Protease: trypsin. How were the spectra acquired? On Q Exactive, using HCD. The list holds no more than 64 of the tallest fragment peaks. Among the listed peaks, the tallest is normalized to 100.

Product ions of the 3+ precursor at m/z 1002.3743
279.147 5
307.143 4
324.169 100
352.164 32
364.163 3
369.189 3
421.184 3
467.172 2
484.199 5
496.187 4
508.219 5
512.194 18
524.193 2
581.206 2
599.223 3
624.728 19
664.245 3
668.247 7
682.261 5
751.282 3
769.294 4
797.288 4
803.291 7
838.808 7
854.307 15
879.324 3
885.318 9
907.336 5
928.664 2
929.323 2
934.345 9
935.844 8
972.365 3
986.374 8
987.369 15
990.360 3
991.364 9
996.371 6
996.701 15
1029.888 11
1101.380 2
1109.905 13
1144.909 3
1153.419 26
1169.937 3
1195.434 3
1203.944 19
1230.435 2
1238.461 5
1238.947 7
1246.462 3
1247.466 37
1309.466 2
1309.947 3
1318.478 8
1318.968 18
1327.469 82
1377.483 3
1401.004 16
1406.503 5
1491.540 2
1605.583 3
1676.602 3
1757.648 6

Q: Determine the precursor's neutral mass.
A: (m/z − 1.00728) × 3 = 3004.101 Da.

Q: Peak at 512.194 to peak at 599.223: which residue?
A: A difference of 87.029 is observed; it matches serine (S), residue mass 87.032.

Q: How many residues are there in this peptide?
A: It has 26 residues.

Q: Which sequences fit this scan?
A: [Carbamidomethyl]-FFC[Carbamidomethyl]STSC[Carbamidomethyl]STGHANNEPC[Carbamidomethyl]HGEGSC[Carbamidomethyl]GC[Carbamidomethyl]K
Match probability: 0.85

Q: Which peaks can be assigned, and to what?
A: y2 307.14 | a2 324.17 | b2 352.16 | y3 364.16 | a3 484.20 | y9(2+) 496.19 | b3 512.19 | y4 524.19 | b4-H2O 581.21 | b4 599.22 | y11(2+) 624.73 | y6 668.25 | b5-H2O 682.26 | b6-H2O 769.29 | y7 797.29 | y14(2+) 803.29 | y15(2+) 838.81 | y8 854.31 | b15(2+) 879.32 | y24(3+) 885.32 | y16(2+) 907.34 | b7-H2O 929.32 | y25(3+) 934.35 | y17(2+) 935.84 | y18(2+) 986.37 | y9 991.36 | parent-H2O(3+) 996.37 | parent-NH3(3+) 996.70 | y19(2+) 1029.89 | y20-NH3(2+) 1101.38 | y20(2+) 1109.91 | y21-NH3(2+) 1144.91 | y21(2+) 1153.42 | y22-NH3(2+) 1195.43 | y22(2+) 1203.94 | y11-H2O 1230.44 | y23-H2O(2+) 1238.46 | y23-NH3(2+) 1238.95 | y23(2+) 1247.47 | y24-H2O(2+) 1318.48 | y24-NH3(2+) 1318.97 | y24(2+) 1327.47 | y12 1377.48 | y25(2+) 1401.00 | y13 1491.54 | y14 1605.58 | y15 1676.60 | b15 1757.65